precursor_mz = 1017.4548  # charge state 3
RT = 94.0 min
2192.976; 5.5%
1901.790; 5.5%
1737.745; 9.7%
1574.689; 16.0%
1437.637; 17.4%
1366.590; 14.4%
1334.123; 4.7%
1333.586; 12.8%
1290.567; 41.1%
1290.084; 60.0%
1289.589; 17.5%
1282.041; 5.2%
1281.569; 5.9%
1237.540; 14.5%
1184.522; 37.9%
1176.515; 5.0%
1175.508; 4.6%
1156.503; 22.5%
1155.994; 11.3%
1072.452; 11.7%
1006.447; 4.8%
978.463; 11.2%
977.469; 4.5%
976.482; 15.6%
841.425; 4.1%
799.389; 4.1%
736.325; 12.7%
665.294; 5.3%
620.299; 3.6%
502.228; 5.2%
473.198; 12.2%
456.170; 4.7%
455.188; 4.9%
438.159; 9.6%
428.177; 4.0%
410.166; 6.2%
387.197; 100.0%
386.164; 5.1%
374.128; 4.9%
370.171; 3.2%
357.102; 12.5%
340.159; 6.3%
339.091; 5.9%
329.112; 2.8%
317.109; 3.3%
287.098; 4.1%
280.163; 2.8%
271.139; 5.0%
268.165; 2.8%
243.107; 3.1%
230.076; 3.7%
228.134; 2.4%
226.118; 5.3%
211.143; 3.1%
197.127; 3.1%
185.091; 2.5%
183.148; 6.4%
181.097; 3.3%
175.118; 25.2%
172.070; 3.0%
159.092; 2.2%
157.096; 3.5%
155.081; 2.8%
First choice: VGNDSPIGPANQYYHAEMEQLAYDPDR [very high, 99%]
Elemental formula: C132H192N36O46S | Monoisotopic mass: 3049.3512 Da
Explained peaks: 387.197: y3 | 1184.522: y20++ | 175.118: y1 | 1156.503: y19++ M+1 | 1289.589: y22++ | 1437.637: y12 | 1574.689: y13 | 1237.540: y10 | 1366.590: y11 | 736.325: y6 | 473.198: b5 | 1155.994: y19++ | 1737.745: y14 | 183.148: internal-PI-CO | 340.159: internal-GPAN | 226.118: internal-GPA | 665.294: y5 | 502.228: y4 | 386.164: b4 | 271.139: b3 | 374.128: internal-GNDS | 455.188: b5-H2O | 456.170: b5-NH3 | 1175.508: y20-H2O++ | 977.469: y8 | 287.098: internal-GND | 230.076: internal-ND | 157.096: b2 | 317.109: internal-NDS | 370.171: y3-NH3 | 211.143: internal-PI | 243.107: y4-NH3++ | 172.070: internal-GN | 155.081: internal-GP | 268.165: internal-PIG | 185.091: internal-SP

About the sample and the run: Proteolysis: trypsin. Source instrument: Q Exactive.